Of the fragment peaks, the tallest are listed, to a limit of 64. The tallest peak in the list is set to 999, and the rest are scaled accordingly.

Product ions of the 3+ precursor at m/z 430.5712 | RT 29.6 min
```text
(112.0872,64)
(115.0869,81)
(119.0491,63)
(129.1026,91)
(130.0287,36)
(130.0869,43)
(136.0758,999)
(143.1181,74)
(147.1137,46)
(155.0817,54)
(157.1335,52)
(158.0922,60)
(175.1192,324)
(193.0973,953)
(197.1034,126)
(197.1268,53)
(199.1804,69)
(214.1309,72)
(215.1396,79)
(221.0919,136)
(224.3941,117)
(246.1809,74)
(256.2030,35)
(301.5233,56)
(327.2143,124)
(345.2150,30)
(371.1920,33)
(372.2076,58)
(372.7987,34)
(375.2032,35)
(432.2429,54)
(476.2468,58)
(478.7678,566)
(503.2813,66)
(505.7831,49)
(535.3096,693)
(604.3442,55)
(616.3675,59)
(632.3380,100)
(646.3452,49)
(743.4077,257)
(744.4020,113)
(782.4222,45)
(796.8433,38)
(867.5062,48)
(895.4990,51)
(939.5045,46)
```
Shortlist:
  GYLGRPGLTAER: 99%
Formula: C56H92N18O17
Theoretical neutral mass: 1288.6888 Da
Precursor mass error: +2.3 ppm
Share of listed intensity explained: 73%
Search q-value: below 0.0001
Measured neutral mass: 1288.692 Da
Residues the ladder does not order: G1-Y2, G4-R5, G7-L8, A10-E11
Peak annotations:
```text
(112.0872,64) <R-NH3 immonium>
(115.0869,81) <none>
(119.0491,63) <none>
(129.1026,91) <none>
(130.0287,36) <none>
(130.0869,43) <none>
(136.0758,999) <Y immonium>
(143.1181,74) <none>
(147.1137,46) <none>
(155.0817,54) <internal-PG>
(157.1335,52) <none>
(158.0922,60) <y1-NH3>
(175.1192,324) <y1>
(193.0973,953) <a2>
(197.1034,126) <none>
(197.1268,53) <internal-LT-H2O>
(199.1804,69) <none>
(214.1309,72) <internal-GR>
(215.1396,79) <internal-LT>
(221.0919,136) <b2>
(224.3941,117) <none>
(246.1809,74) <none>
(256.2030,35) <none>
(301.5233,56) <none>
(327.2143,124) <internal-LGR>
(345.2150,30) <none>
(371.1920,33) <none>
(372.2076,58) <y7 2+>
(372.7987,34) <none>
(375.2032,35) <y3>
(432.2429,54) <none>
(476.2468,58) <y4>
(478.7678,566) <y9 2+>
(503.2813,66) <none>
(505.7831,49) <none>
(535.3096,693) <y10 2+>
(604.3442,55) <none>
(616.3675,59) <none>
(632.3380,100) <none>
(646.3452,49) <y6>
(743.4077,257) <y7>
(744.4020,113) <none>
(782.4222,45) <none>
(796.8433,38) <none>
(867.5062,48) <none>
(895.4990,51) <none>
(939.5045,46) <y9-NH3>
```

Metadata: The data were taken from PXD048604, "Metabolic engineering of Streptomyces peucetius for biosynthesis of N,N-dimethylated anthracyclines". The sample originates from Streptomyces peucetius subsp. caesius. Protease for the digest: trypsin. Fragmentation: HCD; instrument: Q Exactive HF.